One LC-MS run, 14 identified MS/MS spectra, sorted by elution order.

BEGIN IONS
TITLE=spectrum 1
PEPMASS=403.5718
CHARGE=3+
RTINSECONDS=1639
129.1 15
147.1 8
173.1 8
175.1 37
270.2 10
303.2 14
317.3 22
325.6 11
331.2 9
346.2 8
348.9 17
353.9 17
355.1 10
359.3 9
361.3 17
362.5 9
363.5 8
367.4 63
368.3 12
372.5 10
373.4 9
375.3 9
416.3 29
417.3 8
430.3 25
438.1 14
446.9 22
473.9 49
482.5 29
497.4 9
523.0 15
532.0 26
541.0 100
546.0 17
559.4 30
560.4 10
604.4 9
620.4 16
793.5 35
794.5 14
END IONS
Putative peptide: KSTVPHEIAVK
Probability: 0.99
Cleavages seen: 9 of 10
Taxon: Mesomycoplasma hyopneumoniae
Residues the ladder does not order: T3-V4
What each peak is: y(1) 147.1, y(3) 317.3, y(4) 430.3, y(5) 559.4, y(6)++ 348.9, y(7) 793.5, y(9)++ 497.4, y(10)++ 541.0, y(10)+++ 361.3, b(4) 416.3, b(9)++ 482.5, b(10)-H2O++ 523.0, y(8)++ or b(8)++ 446.9, b(10)++ or y(10)-H2O++ 532.0, b(4) isotope 417.3, y(5) isotope 560.4, y(7) isotope 794.5

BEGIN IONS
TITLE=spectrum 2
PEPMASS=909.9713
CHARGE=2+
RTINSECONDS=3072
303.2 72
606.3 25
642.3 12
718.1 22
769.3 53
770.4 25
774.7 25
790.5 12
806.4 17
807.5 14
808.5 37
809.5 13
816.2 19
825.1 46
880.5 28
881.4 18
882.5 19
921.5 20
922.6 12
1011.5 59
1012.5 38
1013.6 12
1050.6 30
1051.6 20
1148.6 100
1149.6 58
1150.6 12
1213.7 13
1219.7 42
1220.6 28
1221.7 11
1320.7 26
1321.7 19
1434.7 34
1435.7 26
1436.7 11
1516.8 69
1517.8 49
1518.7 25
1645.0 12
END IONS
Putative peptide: GITINTAHIEYSTDKR
Probability: 0.99
Cleavages seen: 12 of 15
Taxon: Mesomycoplasma hyopneumoniae
Residues the ladder does not order: G1-I2, S12-D14
What each peak is: y(2) 303.2, y(5) 606.3, y(6) 769.3, y(8) 1011.5, y(9) 1148.6, y(10) 1219.7, y(11) 1320.7, y(12) 1434.7, y(12)++ 718.1, y(13)++ 774.7, y(14)++ 825.1, b(8) 808.5, b(9) 921.5, b(10) 1050.6, b(11) 1213.7, b(14) 1516.8, b(15) 1645.0, y(7)-H2O 880.5, b(8)-H2O 790.5, y(6) isotope 770.4, b(8) isotope 809.5, b(9) isotope 922.6, y(8) isotope 1012.5, b(10) isotope 1051.6, y(9) isotope 1149.6, y(10) isotope 1220.6, y(11) isotope 1321.7, y(12) isotope 1435.7, b(14) isotope 1517.8

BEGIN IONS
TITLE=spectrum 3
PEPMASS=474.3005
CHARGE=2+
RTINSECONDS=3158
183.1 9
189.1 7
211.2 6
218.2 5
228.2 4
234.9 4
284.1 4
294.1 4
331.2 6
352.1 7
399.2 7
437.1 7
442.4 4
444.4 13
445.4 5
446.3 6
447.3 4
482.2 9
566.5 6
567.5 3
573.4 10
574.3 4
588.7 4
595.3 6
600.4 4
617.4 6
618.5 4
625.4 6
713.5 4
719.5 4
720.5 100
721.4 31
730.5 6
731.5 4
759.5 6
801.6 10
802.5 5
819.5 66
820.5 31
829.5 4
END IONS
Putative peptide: KVFEILAK
Probability: 0.99
Cleavages seen: 7 of 7
Taxon: Mesomycoplasma hyopneumoniae
Residues the ladder does not order: none
What each peak is: y(2) 218.2, y(3) 331.2, y(4) 444.4, y(5) 573.4, y(6) 720.5, y(7) 819.5, b(2) 228.2, b(5) 617.4, b(6) 730.5, b(7) 801.6, b(2)-NH3 211.2, b(5)-NH3 600.4, b(6)-NH3 713.5, y(4) isotope 445.4, y(5) isotope 574.3, y(6) isotope 721.4, y(7) isotope 820.5

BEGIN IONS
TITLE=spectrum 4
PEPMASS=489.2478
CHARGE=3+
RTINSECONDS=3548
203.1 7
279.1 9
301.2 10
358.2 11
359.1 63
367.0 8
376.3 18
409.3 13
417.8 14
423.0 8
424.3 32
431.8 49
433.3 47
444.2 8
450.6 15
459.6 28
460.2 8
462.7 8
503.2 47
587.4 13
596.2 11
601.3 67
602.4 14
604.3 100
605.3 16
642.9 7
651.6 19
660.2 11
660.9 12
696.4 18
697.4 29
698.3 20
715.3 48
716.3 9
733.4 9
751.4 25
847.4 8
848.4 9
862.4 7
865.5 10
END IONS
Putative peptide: RSDLENFTDLQK
Probability: 0.99
Cleavages seen: 7 of 11
Taxon: Mesomycoplasma hyopneumoniae
Residues the ladder does not order: R1-D3, L4-E5, D9-L10
What each peak is: y(4) 503.2, y(5) 604.3, y(6) 751.4, y(6)++ 376.3, y(7) 865.5, y(7)++ 433.3, b(3) 359.1, b(5) 601.3, b(5)++ 301.2, b(6) 715.3, b(6)++ 358.2, b(7) 862.4, b(7)++ 431.8, b(10)++ 596.2, b(11)++ 660.2, y(6)-H2O 733.4, y(7)-H2O 847.4, y(7)-H2O++ 424.3, b(10)-H2O++ 587.4, a(4) 444.2, b(5) isotope 602.4, y(5) isotope 605.3, b(6) isotope 716.3

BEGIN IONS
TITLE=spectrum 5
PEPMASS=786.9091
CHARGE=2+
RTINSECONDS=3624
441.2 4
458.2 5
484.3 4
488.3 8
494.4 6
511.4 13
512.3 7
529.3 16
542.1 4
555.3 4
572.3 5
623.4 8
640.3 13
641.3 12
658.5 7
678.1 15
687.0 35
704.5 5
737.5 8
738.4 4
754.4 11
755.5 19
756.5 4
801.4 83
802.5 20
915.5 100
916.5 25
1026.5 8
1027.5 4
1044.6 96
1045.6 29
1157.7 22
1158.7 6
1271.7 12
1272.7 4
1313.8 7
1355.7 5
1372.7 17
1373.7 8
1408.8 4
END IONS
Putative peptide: TVTNLENPSEEVLK
Probability: 0.99
Cleavages seen: 9 of 13
Taxon: Mesomycoplasma hyopneumoniae
Residues the ladder does not order: T1-V2, S9-E10, E11-V12, L13-K14
What each peak is: y(4) 488.3, y(6) 704.5, y(7) 801.4, y(8) 915.5, y(8)++ 458.2, y(9) 1044.6, y(10) 1157.7, y(11) 1271.7, y(12) 1372.7, y(12)++ 687.0, b(5) 529.3, b(6) 658.5, b(12) 1313.8, y(9)-H2O 1026.5, y(12)-NH3 1355.7, y(12)-H2O++ 678.1, b(5)-H2O 511.4, b(6)-H2O 640.3, b(7)-H2O 754.4, b(7)-NH3 755.5, b(13)-H2O 1408.8, b(7)-NH3 isotope 756.5, y(7) isotope 802.5, y(8) isotope 916.5, y(9) isotope 1045.6, y(10) isotope 1158.7, y(11) isotope 1272.7, y(12) isotope 1373.7

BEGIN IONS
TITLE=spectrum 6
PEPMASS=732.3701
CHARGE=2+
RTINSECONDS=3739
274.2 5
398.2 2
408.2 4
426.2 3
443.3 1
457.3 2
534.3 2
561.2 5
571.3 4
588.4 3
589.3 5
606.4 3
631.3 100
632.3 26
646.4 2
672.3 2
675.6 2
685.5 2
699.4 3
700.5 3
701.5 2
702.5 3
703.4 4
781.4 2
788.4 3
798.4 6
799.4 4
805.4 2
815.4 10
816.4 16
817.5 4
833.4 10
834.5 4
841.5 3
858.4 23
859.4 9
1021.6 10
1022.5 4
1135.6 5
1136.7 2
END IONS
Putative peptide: IGGTNYQVPMEVR
Probability: 0.99
Cleavages seen: 6 of 12
Taxon: Mesomycoplasma hyopneumoniae
Residues the ladder does not order: I1-T4, Q7-V8, M10-E11, V12-R13
What each peak is: y(2) 274.2, y(4) 534.3, y(5) 631.3, y(7) 858.4, y(8) 1021.6, y(9) 1135.6, b(5) 443.3, b(6) 606.4, b(8) 833.4, y(7)-NH3 841.5, b(5)-NH3 426.2, b(6)-H2O 588.4, b(6)-NH3 589.3, b(8)-H2O 815.4, b(8)-NH3 816.4, y(5) isotope 632.3, b(8)-NH3 isotope 817.5, b(8) isotope 834.5, y(7) isotope 859.4, y(8) isotope 1022.5, y(9) isotope 1136.7

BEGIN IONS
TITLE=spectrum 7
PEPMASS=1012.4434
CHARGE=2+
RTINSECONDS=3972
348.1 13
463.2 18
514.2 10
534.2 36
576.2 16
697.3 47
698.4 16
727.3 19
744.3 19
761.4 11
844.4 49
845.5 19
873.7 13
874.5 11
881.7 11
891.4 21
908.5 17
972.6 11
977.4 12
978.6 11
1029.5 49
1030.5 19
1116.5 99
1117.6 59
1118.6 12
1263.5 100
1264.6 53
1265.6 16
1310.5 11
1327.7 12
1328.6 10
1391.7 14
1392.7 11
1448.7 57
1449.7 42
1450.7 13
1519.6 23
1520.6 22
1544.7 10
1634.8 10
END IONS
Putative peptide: FNENAGQFSGQFYADSNK
Probability: 0.99
Cleavages seen: 12 of 17
Taxon: Mesomycoplasma hyopneumoniae
Residues the ladder does not order: F1-N4, S16-K18
What each peak is: y(3) 348.1, y(4) 463.2, y(5) 534.2, y(6) 697.3, y(7) 844.4, y(8) 972.6, y(9) 1029.5, y(10) 1116.5, y(11) 1263.5, y(12) 1391.7, y(13) 1448.7, y(14) 1519.6, b(5) 576.2, b(7) 761.4, b(8) 908.5, b(12) 1327.7, b(7)-NH3 744.3, b(8)-NH3 891.4, b(9)-H2O 977.4, b(12)-NH3 1310.5, b(14)-NH3 1544.7, y(6) isotope 698.4, y(7) isotope 845.5, y(9) isotope 1030.5, y(10) isotope 1117.6, y(11) isotope 1264.6, b(12) isotope 1328.6, y(12) isotope 1392.7, y(13) isotope 1449.7, y(14) isotope 1520.6

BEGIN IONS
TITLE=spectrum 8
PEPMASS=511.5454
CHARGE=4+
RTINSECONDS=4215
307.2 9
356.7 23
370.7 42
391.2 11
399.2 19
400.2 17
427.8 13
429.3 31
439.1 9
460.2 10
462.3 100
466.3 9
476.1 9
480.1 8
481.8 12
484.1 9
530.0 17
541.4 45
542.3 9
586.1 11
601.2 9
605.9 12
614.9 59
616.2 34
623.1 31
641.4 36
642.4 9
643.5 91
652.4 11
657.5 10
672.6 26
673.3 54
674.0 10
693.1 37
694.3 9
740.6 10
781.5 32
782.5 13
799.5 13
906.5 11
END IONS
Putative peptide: KKVDAVVGGLNYPTAEILR
Probability: 0.99
Cleavages seen: 7 of 18
Taxon: Mesomycoplasma hyopneumoniae
Residues the ladder does not order: K1-V6, L10-N11, P13-T14, A15-R19
What each peak is: y(5) 601.2, y(7) 799.5, y(12)++ 652.4, b(6) 641.4, b(7) 740.6, b(7)++ 370.7, b(8)++ 399.2, b(9)++ 427.8, b(11)++ 541.4, b(12)++ 623.1, y(8)++ or b(14)+++ 481.8, b(6) isotope 642.4

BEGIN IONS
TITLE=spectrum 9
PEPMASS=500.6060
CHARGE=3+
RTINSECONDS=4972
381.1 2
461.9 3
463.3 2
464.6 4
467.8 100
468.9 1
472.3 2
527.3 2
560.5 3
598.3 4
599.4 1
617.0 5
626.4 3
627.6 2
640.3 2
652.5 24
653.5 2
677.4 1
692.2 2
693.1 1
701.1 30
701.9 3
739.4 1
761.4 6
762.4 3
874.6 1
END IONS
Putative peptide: VPALNMLYNSLHK
Probability: 0.99
Cleavages seen: 7 of 12
Taxon: Mesomycoplasma hyopneumoniae
Residues the ladder does not order: N5-M6, N9-K13
What each peak is: y(5) 598.3, y(6) 761.4, y(9)++ 560.5, y(10)++ 617.0, y(11)++ 652.5, y(12)++ 701.1, y(12)+++ 467.8, b(6) 626.4, b(7) 739.4, y(5) isotope 599.4, y(6) isotope 762.4

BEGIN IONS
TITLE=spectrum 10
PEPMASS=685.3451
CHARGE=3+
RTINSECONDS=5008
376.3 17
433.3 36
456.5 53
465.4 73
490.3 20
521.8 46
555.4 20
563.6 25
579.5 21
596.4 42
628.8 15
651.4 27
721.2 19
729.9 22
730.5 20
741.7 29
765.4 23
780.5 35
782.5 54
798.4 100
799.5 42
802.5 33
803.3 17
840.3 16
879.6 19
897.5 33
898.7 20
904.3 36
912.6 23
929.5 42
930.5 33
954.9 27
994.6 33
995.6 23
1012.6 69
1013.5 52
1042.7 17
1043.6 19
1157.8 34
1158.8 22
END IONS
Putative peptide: QALNQINFIDVDSYGQTK
Probability: 0.99
Cleavages seen: 10 of 17
Taxon: Mesomycoplasma hyopneumoniae
Residues the ladder does not order: Q1-Q5, I6-N7, D12-S13, T17-K18
What each peak is: y(3) 376.3, y(4) 433.3, y(5) 596.4, y(7) 798.4, y(8) 897.5, y(9) 1012.6, y(10)++ 563.6, b(5) 555.4, b(7) 782.5, b(8) 929.5, b(9) 1042.7, b(9)++ 521.8, b(10) 1157.8, b(10)++ 579.5, b(13)++ 729.9, b(15)++ 840.3, b(16)++ 904.3, y(8)-H2O 879.6, b(6)-NH3 651.4, b(7)-NH3 765.4, b(8)-NH3 912.6, b(13)-H2O++ 721.2, b(14)-H2O++ 802.5, b(17)++ or y(17)-H2O++ 954.9, y(7) isotope 799.5, y(8) isotope 898.7, y(9) isotope 1013.5, b(10) isotope 1158.8

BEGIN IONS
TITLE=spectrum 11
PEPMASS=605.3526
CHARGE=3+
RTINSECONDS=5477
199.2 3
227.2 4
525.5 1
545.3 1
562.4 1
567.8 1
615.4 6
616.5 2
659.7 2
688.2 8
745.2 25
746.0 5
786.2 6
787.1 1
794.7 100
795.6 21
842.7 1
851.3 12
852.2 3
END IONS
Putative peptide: ILVNGITDFLIPENKK
Probability: 0.90
Cleavages seen: 5 of 15
Taxon: Mesomycoplasma hyopneumoniae
Residues the ladder does not order: G5-I11, P12-K16
What each peak is: y(5) 615.4, y(12)++ 688.2, y(13)++ 745.2, y(14)++ 794.7, y(15)++ 851.3, b(2) 227.2, a(2) 199.2, y(5) isotope 616.5

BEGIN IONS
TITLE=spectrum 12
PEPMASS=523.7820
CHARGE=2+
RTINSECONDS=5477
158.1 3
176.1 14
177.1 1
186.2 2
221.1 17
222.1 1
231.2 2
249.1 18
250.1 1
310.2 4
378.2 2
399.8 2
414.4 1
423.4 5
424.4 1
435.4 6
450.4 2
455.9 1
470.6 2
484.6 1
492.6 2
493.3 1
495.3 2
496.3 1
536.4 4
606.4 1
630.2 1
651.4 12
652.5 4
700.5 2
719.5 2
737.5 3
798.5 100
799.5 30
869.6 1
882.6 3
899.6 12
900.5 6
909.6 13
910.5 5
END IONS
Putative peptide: FTFDLLYK
Probability: 0.99
Cleavages seen: 7 of 7
Taxon: Mesomycoplasma hyopneumoniae
Residues the ladder does not order: none
What each peak is: y(2) 310.2, y(3) 423.4, y(4) 536.4, y(5) 651.4, y(6) 798.5, y(6)++ 399.8, y(7) 899.6, y(7)++ 450.4, b(2) 249.1, b(6) 737.5, b(7) 900.5, b(3)-H2O 378.2, b(4)-H2O 493.3, b(6)-H2O 719.5, a(2) 221.1, y(3) isotope 424.4, y(5) isotope 652.5, y(6) isotope 799.5

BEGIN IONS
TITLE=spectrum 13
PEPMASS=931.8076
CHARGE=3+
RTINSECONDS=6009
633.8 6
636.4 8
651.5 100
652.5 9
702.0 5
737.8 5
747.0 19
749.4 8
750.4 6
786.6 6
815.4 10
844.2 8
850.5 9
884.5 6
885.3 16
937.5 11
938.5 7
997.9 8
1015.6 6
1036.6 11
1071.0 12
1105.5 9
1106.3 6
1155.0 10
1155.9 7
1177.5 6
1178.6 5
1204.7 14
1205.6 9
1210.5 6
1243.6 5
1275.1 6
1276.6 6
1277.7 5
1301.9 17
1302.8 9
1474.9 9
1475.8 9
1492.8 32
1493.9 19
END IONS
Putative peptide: VIGFGQNVTNFVDTPPAVSTINFEAR
Probability: 0.90
Cleavages seen: 12 of 25
Taxon: Mesomycoplasma hyopneumoniae
Residues the ladder does not order: V1-V8, T9-F11, N22-R26
What each peak is: y(5) 636.4, y(6) 749.4, y(7) 850.5, y(8) 937.5, y(9) 1036.6, y(11) 1204.7, y(12)++ 651.5, y(13)++ 702.0, b(8) 815.4, b(11) 1177.5, b(12) 1276.6, b(14) 1492.8, b(14)++ 747.0, b(16)++ 844.2, b(14)-H2O++ 737.8, b(15)-H2O++ 786.6, y(8) isotope 938.5, b(11) isotope 1178.6, y(11) isotope 1205.6, b(12) isotope 1277.7, b(14) isotope 1493.9

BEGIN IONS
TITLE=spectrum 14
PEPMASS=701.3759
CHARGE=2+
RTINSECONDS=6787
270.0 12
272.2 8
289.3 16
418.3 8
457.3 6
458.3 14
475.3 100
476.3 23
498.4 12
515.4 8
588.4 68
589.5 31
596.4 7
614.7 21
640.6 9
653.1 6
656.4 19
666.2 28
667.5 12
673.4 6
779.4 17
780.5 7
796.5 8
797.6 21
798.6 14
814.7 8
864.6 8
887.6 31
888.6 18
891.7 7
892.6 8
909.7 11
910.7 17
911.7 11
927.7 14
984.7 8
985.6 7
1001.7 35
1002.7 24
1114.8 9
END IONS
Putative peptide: SSLLNWLLGENR
Probability: 0.99
Cleavages seen: 8 of 11
Taxon: Mesomycoplasma hyopneumoniae
Residues the ladder does not order: W6-L7, N11-R12
What each peak is: y(2) 289.3, y(3) 418.3, y(4) 475.3, y(5) 588.4, y(7) 887.6, y(8) 1001.7, y(9) 1114.8, y(10)++ 614.7, b(5) 515.4, b(7) 814.7, b(8) 927.7, b(9) 984.7, y(2)-NH3 272.2, y(4)-H2O 457.3, y(4)-NH3 458.3, b(5)-NH3 498.4, b(7)-H2O 796.5, b(7)-NH3 797.6, b(8)-H2O 909.7, b(8)-NH3 910.7, a(6) 673.4, y(4) isotope 476.3, y(5) isotope 589.5, y(7) isotope 888.6, b(8)-NH3 isotope 911.7, y(8) isotope 1002.7

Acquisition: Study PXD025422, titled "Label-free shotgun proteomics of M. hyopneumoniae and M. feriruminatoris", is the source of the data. Species listed for the study: Mesomycoplasma hyopneumoniae 232 and Mycoplasma feriruminatoris. Whole-proteome label-free shotgun comparison of a slow-growing mycoplasma (M. hyopneumoniae) and a fast-growing one (M. feriruminatoris) to study proteome features linked to growth rate. Cells of each species were grown in their own medium, lysed with urea or SDS buffer, with two biological replicates per condition and species. Enzymatic digestion was performed using trypsin. Setup: LTQ Orbitrap Velos, CID. Fragments were measured at unit resolution, so match them within 0.5 m/z.